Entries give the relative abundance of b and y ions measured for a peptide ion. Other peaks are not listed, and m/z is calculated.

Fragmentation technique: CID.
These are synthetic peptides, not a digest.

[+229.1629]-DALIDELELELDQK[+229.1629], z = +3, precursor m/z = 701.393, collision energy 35
	345.197, 1 (b1)
	366.726, 5 (y4²⁺)
	376.276, 65 (y1)
	416.234, 18 (b2)
	431.248, 3 (y5²⁺)
	487.790, 23 (y6²⁺)
	504.334, 56 (y2)
	529.318, 9 (b3)
	552.311, 9 (y7²⁺)
	608.853, 4 (y8²⁺)
	619.361, 100 (y3)
	642.402, 27 (b4)
	673.374, 19 (y9²⁺)
	730.888, 3 (y10²⁺)
	732.445, 45 (y4)
	757.429, 9 (b5)
	787.430, 3 (y11²⁺)
	843.972, 9 (y12²⁺)
	861.488, 23 (y5)
	879.490, 1 (y13²⁺)
	886.472, 33 (b6)
	974.572, 21 (y6)
	999.556, 26 (b7)
	1103.615, 3 (y7)
	1128.599, 47 (b8)
	1241.683, 13 (b9)
	1370.725, 6 (b10)

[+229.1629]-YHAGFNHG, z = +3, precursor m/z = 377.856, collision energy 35
	213.098, 7 (y2)
	237.608, 3 (y4²⁺)
	265.650, 100 (b2²⁺)
	266.119, 28 (y5²⁺)
	301.168, 53 (b3²⁺)
	327.141, 5 (y3)
	329.679, 29 (b4²⁺)
	370.167, 6 (y7²⁺)
	393.234, 21 (b1)
	403.213, 7 (b5²⁺)
	460.235, 77 (b6²⁺)
	474.210, 15 (y4)
	528.764, 1 (b7²⁺)
	530.292, 56 (b2)
	531.231, 68 (y5)
	601.330, 2 (b3)
	602.268, 30 (y6)
	658.351, 1 (b4)

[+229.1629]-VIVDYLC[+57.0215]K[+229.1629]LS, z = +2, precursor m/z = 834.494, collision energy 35
	329.239, 34 (b1)
	442.323, 33 (b2)
	541.391, 22 (b3)
	576.392, 9 (y3)
	656.418, 98 (b4)
	725.431, 100 (b8²⁺)
	736.422, 24 (y4)
	781.973, 98 (b9²⁺)
	819.481, 16 (b5)
	849.507, 15 (y5)
	932.565, 16 (b6)
	1012.570, 92 (y6)
	1092.596, 7 (b7)
	1127.597, 39 (y7)
	1226.665, 35 (y8)
	1339.749, 43 (y9)

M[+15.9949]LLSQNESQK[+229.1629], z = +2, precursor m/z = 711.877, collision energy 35
	261.127, 24 (b2)
	374.211, 55 (b3)
	376.276, 65 (y1)
	461.243, 9 (b4)
	481.759, 5 (y6²⁺)
	504.334, 22 (y2)
	525.275, 22 (y7²⁺)
	581.817, 36 (y8²⁺)
	589.301, 20 (b5)
	591.366, 60 (y3)
	638.359, 11 (y9²⁺)
	720.409, 29 (y4)
	832.387, 15 (b7)
	834.452, 56 (y5)
	919.419, 13 (b8)
	962.510, 25 (y6)
	1047.478, 16 (b9)
	1049.542, 100 (y7)
	1162.627, 18 (y8)

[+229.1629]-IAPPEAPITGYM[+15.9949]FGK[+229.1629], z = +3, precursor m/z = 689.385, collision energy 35
	343.254, 8 (b1)
	364.204, 11 (y4²⁺)
	376.276, 35 (y1)
	414.291, 26 (b2)
	433.297, 57 (y2)
	445.736, 16 (y5²⁺)
	474.247, 19 (y6²⁺)
	511.344, 9 (b3)
	524.770, 48 (y7²⁺)
	580.366, 84 (y3)
	581.312, 22 (y8²⁺)
	608.397, 5 (b4)
	629.839, 97 (y9²⁺)
	665.357, 33 (y10²⁺)
	727.401, 45 (y4)
	737.440, 21 (b5)
	778.405, 5 (y12²⁺)
	808.477, 100 (b6)
	826.931, 13 (y13²⁺)
	862.450, 8 (y14²⁺)
	890.464, 26 (y5)
	905.529, 7 (b7)
	947.486, 34 (y6)
	1018.613, 29 (b8)
	1048.533, 17 (y7)
	1119.661, 17 (b9)
	1176.683, 5 (b10)
	1258.670, 2 (y9)
	1339.746, 7 (b11)

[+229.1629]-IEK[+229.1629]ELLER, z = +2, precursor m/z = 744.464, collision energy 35
	304.162, 5 (y2)
	343.254, 15 (b1)
	417.246, 7 (y3)
	472.297, 31 (b2)
	479.802, 38 (b4²⁺)
	508.819, 54 (y6²⁺)
	530.330, 80 (y4)
	536.344, 51 (b5²⁺)
	573.340, 12 (y7²⁺)
	592.886, 43 (b6²⁺)
	657.408, 90 (b7²⁺)
	659.372, 13 (y5)
	829.555, 23 (b3)
	958.597, 76 (b4)
	1016.630, 41 (y6)
	1071.681, 19 (b5)
	1145.673, 30 (y7)
	1184.766, 23 (b6)
	1313.808, 100 (b7)

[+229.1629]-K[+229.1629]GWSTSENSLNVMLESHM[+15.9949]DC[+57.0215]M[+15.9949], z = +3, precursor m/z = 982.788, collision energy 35
	326.084, 3 (y2)
	415.768, 3 (b3²⁺)
	459.284, 5 (b4²⁺)
	509.808, 3 (b5²⁺)
	553.324, 8 (b6²⁺)
	587.428, 11 (b1)
	588.146, 16 (y4)
	617.845, 18 (b7²⁺)
	642.740, 3 (y10²⁺)
	644.450, 3 (b2)
	674.867, 24 (b8²⁺)
	718.383, 29 (b9²⁺)
	725.205, 11 (y5)
	756.304, 11 (y12²⁺)
	774.925, 39 (b10²⁺)
	799.820, 5 (y13²⁺)
	812.237, 26 (y6)
	830.529, 8 (b3)
	831.946, 97 (b11²⁺)
	881.480, 100 (b12²⁺)
	917.561, 16 (b4)
	921.362, 16 (y15²⁺)
	941.280, 34 (y7)
	947.001, 58 (b13²⁺)
	964.878, 18 (y16²⁺)
	1003.543, 47 (b14²⁺)
	1018.609, 5 (b5)
	1054.364, 21 (y8)
	1058.918, 5 (y18²⁺)
	1068.064, 89 (b15²⁺)
	1105.641, 3 (b6)
	1111.580, 29 (b16²⁺)
	1180.109, 11 (b17²⁺)
	1180.469, 13 (y20²⁺)
	1185.404, 29 (y9)
	1234.683, 8 (b7)
	1253.627, 5 (b18²⁺)
	1284.473, 8 (y10)
	1311.141, 24 (b19²⁺)
	1348.726, 5 (b8)
	1391.156, 5 (b20²⁺)
	1398.516, 13 (y11)
	1435.758, 3 (b9)
	1548.842, 3 (b10)

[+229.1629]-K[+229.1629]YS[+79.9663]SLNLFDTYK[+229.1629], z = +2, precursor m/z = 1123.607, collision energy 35
	376.276, 15 (y1)
	539.339, 15 (y2)
	587.428, 25 (b1)
	640.387, 100 (y3)
	672.870, 1 (b7²⁺)
	746.404, 1 (b8²⁺)
	748.865, 2 (y10²⁺)
	750.491, 17 (b2)
	755.414, 19 (y4)
	803.918, 3 (b9²⁺)
	830.397, 2 (y11²⁺)
	854.442, 1 (b10²⁺)
	902.482, 15 (y5)
	917.490, 7 (b3)
	935.973, 53 (b11²⁺)
	1004.522, 3 (b4)
	1015.566, 15 (y6)
	1129.609, 8 (y7)
	1231.649, 6 (b6)
	1242.693, 7 (y8)
	1329.725, 37 (y9)
	1344.733, 7 (b7)
	1491.801, 9 (b8)
	1496.724, 4 (y10)
	1606.828, 36 (b9)
	1659.787, 5 (y11)
	1870.939, 3 (b11)

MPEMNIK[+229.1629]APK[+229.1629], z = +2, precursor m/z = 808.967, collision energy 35
	229.101, 2 (b2)
	358.143, 3 (b3)
	376.276, 79 (y1)
	473.328, 24 (y2)
	489.184, 11 (b4)
	537.288, 2 (b7²⁺)
	544.366, 23 (y3)
	572.806, 7 (b8²⁺)
	603.227, 100 (b5)
	621.333, 8 (b9²⁺)
	630.399, 7 (y7²⁺)
	694.920, 22 (y8²⁺)
	716.311, 3 (b6)
	743.447, 10 (y9²⁺)
	1014.708, 91 (y5)
	1073.568, 38 (b7)
	1128.750, 27 (y6)
	1144.606, 11 (b8)
	1241.658, 58 (b9)
	1259.791, 36 (y7)
	1388.834, 25 (y8)

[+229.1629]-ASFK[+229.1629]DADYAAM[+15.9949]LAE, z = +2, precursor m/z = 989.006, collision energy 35
	301.207, 2 (b1)
	479.217, 2 (y4)
	550.254, 2 (y5)
	597.332, 47 (b7²⁺)
	678.864, 12 (b8²⁺)
	714.382, 25 (b9²⁺)
	749.901, 75 (b10²⁺)
	784.355, 6 (y7)
	823.418, 73 (b11²⁺)
	838.906, 4 (y13²⁺)
	879.960, 59 (b12²⁺)
	892.566, 8 (b4)
	899.382, 8 (y8)
	915.479, 100 (b13²⁺)
	970.419, 24 (y9)
	1007.593, 27 (b5)
	1078.630, 4 (b6)
	1193.657, 27 (b7)
	1356.720, 6 (b8)
	1427.757, 10 (b9)
	1498.794, 8 (b10)

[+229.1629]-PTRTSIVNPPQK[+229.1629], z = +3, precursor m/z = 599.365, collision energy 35
	188.642, 2 (y1²⁺)
	252.671, 1 (y2²⁺)
	292.690, 9 (b3²⁺)
	301.197, 36 (y3²⁺)
	327.223, 2 (b1)
	343.213, 3 (b4²⁺)
	349.724, 87 (y4²⁺)
	376.276, 40 (y1)
	386.729, 8 (b5²⁺)
	406.745, 5 (y5²⁺)
	428.271, 3 (b2)
	443.271, 15 (b6²⁺)
	456.279, 4 (y6²⁺)
	492.806, 46 (b7²⁺)
	504.334, 33 (y2)
	549.827, 87 (b8²⁺)
	556.337, 7 (y8²⁺)
	584.372, 35 (b3)
	601.387, 11 (y3)
	606.861, 1 (y9²⁺)
	646.880, 4 (b10²⁺)
	685.419, 2 (b4)
	698.440, 100 (y4)
	710.909, 7 (b11²⁺)
	735.435, 3 (y11²⁺)
	772.451, 3 (b5)
	812.483, 26 (y5)
	885.536, 10 (b6)
	911.551, 2 (y6)
	984.604, 35 (b7)
	1024.635, 2 (y7)
	1098.647, 46 (b8)

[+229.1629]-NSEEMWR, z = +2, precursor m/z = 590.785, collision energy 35
	175.119, 12 (y1)
	344.213, 32 (b1)
	361.198, 7 (y2)
	431.245, 10 (b2)
	492.239, 68 (y3)
	560.288, 51 (b3)
	621.281, 43 (y4)
	689.330, 100 (b4)
	750.324, 8 (y5)
	820.371, 100 (b5)
	837.356, 22 (y6)
	1006.450, 32 (b6)

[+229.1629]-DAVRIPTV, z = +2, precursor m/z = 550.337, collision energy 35
	219.134, 4 (y2)
	316.187, 26 (y3)
	336.206, 100 (b4²⁺)
	345.197, 41 (b1)
	392.748, 26 (b5²⁺)
	416.234, 15 (b2)
	429.271, 7 (y4)
	441.274, 11 (b6²⁺)
	491.798, 22 (b7²⁺)
	515.303, 22 (b3)
	585.372, 7 (y5)
	671.404, 11 (b4)
	684.440, 11 (y6)
	755.477, 52 (y7)
	784.488, 7 (b5)

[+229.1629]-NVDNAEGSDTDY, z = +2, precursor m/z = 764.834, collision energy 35
	297.108, 15 (y2)
	344.213, 3 (b1)
	398.156, 8 (y3)
	443.282, 12 (b2)
	513.183, 18 (y4)
	558.308, 13 (b3)
	600.215, 10 (y5)
	657.236, 53 (y6)
	672.351, 25 (b4)
	743.389, 86 (b5)
	786.279, 30 (y7)
	857.316, 10 (y8)
	872.431, 100 (b6)
	929.453, 18 (b7)
	971.359, 8 (y9)
	1016.485, 57 (b8)
	1086.386, 7 (y10)
	1131.512, 17 (b9)
	1185.454, 2 (y11)
	1232.559, 18 (b10)
	1347.586, 12 (b11)